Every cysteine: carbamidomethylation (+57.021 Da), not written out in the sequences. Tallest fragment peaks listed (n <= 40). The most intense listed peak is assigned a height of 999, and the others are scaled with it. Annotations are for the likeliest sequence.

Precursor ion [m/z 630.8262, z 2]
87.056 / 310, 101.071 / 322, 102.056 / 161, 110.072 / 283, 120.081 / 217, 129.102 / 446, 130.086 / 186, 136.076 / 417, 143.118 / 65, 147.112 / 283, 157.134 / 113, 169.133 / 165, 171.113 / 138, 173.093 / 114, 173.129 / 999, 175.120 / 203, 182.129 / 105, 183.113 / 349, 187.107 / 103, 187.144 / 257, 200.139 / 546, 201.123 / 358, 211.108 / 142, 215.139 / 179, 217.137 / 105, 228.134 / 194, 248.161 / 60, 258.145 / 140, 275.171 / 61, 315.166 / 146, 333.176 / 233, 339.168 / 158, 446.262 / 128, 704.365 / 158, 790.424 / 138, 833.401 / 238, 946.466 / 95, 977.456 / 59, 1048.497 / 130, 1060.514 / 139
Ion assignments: 147.112 [y1], 333.176 [y3], 446.262 [y4], 833.401 [y8], 1060.514 [y10], 201.123 [b2], 315.166 [b3], 129.102 [y1-18], 130.086 [y1-17], 258.145 [y2-18], 183.113 [b2-18], 173.129 [a2], 87.056 [immonium N], 102.056 [immonium E]
Ranking:
  SLNLSDNALGEK (prob. 99%)
Modified residues: none; Molecular formula: C52H89N15O21; Cleavages seen: 6 of 11

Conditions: Sample: Glycine max. Sample details: material: leaf; setting: growth chamber, vermiculite; time: 28 days after planting. Digestion enzyme: trypsin. Source instrument: Q Exactive HF.